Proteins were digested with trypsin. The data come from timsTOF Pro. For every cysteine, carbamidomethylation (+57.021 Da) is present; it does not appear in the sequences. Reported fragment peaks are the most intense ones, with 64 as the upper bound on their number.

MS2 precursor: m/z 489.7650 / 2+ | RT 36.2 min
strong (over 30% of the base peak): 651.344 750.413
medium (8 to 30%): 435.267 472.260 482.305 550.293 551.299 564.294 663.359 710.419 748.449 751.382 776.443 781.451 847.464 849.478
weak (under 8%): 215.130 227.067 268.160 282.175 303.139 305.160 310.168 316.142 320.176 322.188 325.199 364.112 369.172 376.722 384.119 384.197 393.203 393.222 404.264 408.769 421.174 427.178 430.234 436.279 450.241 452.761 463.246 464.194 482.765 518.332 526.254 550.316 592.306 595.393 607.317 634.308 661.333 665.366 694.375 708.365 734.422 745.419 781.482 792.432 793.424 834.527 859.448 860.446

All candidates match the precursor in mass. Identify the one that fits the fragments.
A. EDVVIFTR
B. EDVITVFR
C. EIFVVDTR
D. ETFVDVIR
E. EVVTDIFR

E - EVVTDIFR.

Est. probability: 0.99
Fragment matches:
322.188 y2
435.267 y3
550.293 y4
651.344 y5
750.413 y6
849.478 y7
305.160 y2-NH3
634.308 y5-NH3
526.254 b5-H2O